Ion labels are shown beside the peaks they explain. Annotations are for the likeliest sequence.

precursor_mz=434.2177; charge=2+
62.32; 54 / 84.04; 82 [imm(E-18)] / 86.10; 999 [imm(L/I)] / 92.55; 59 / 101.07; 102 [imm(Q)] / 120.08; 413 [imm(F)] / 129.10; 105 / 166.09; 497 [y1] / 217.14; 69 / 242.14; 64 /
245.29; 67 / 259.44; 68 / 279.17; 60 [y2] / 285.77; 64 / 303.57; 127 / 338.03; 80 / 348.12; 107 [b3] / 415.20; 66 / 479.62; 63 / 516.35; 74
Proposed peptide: ESMIQLF
ID confidence: 80%
Runners-up: anything else (20%)
Observed mass: 866.421 Da

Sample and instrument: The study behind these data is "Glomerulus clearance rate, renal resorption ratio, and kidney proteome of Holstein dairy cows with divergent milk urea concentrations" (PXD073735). Sample species: Bos taurus. The sample: strain: German Holstein; material: kidney cortex and medulla; medium: total mixed ration, 15% crude protein. Enzymatic digestion was performed using trypsin. Run on Q Exactive HF.